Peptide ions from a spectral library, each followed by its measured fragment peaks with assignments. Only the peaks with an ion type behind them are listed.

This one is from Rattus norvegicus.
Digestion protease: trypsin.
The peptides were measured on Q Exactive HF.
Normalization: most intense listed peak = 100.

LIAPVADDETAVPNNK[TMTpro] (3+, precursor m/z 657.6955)
169.134: 6 = internal PV-CO / 184.108: 4 = internal PN-CO / 197.128: 4 = internal PV / 199.180: 18 = a2 / 212.103: 15 = internal PN / 227.175: 15 = b2 / 268.166: 7 = internal APV / 298.213: 5 = b3 / 305.214: 10 = intact tag / 326.146: 3 = internal PNN
339.203: 2 = internal APVA / 383.193: 12 = internal PVAD / 451.320: 21 = y1 / 494.334: 2 = b5 / 498.220: 9 = internal PVADD / 548.336: 3 = y2-NH3 / 627.262: 8 = internal PVADDE / 679.406: 32 = y3 / 759.432: 18 = y4-NH3 / 776.458: 100 = y4
875.527: 3 = y5 / 924.468: 3 = b9 / 1007.505: 5 = b10-H2O / 1025.514: 3 = b10
Confidence: 99%

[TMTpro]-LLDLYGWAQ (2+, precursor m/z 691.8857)
136.076: 41 = imm. Y / 147.076: 49 = y1 / 159.092: 100 = imm. W / 200.103: 3 = y2-H2O / 201.087: 13 = y2-NH3 / 216.113: 6 = internal GW-CO / 218.113: 37 = y2 / 244.108: 11 = internal GW / 305.214: 13 = intact tag / 390.303: 8 = a1
418.298: 24 = b1 / 531.382: 12 = b2 / 646.409: 91 = b3 / 731.498: 8 = a4 / 759.493: 77 = b4 / 894.561: 10 = a5 / 904.545: 2 = b5-H2O / 922.556: 32 = b5 / 979.578: 77 = b6 / 1137.663: 9 = a7
1165.657: 3 = b7
Confidence: 99%